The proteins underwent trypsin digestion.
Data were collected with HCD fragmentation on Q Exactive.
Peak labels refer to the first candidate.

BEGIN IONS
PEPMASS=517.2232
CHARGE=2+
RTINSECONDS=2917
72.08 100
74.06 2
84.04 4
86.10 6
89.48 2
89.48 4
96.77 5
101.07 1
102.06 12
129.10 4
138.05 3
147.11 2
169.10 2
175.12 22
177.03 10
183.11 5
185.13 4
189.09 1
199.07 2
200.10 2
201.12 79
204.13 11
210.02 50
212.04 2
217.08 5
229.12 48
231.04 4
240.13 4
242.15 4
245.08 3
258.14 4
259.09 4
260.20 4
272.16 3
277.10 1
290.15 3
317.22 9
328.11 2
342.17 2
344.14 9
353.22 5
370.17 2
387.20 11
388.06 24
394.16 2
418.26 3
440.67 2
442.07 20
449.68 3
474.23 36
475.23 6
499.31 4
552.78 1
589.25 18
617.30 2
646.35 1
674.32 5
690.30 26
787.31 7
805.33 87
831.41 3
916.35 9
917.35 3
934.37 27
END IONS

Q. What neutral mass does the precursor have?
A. Using (m/z − 1.00728) × 2, the mass is 1032.432 Da.

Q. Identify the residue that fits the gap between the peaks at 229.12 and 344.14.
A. Measured gap 115.02 versus residue mass 115.03: a match to aspartate (D).

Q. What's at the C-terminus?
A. Arginine, i.e. R.

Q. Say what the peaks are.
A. 175.12 y1+ | 290.15 y2+ | 387.20 y3+ | 474.23 y4+ | 589.25 y5+ | 690.30 y6+ | 805.33 y7+ | 934.37 y8+ | 229.12 b2+ | 344.14 b3+ | 370.17 y3-NH3+ | 787.31 y7-H2O+ | 394.16 y7-H2O++ | 916.35 y8-H2O+ | 917.35 y8-NH3+ | 201.12 a2+ | 189.09 int DT-CO | 199.07 int DT-H2O | 217.08 int DT | 245.08 int ED | 72.08 imm. V | 74.06 imm. T | 84.04 imm. E-H2O | 102.06 imm. E

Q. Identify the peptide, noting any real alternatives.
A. VEDTDSPDR
Certainty: 99%

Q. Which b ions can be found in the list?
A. b2 and b3.

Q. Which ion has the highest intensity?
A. The ion imm. V accounts for m/z 72.08: the immonium ion of valine.

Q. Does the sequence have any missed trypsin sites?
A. The peptide contains none.

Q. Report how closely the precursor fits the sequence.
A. Against the calculated m/z of 517.2253, the error is -4.0 ppm.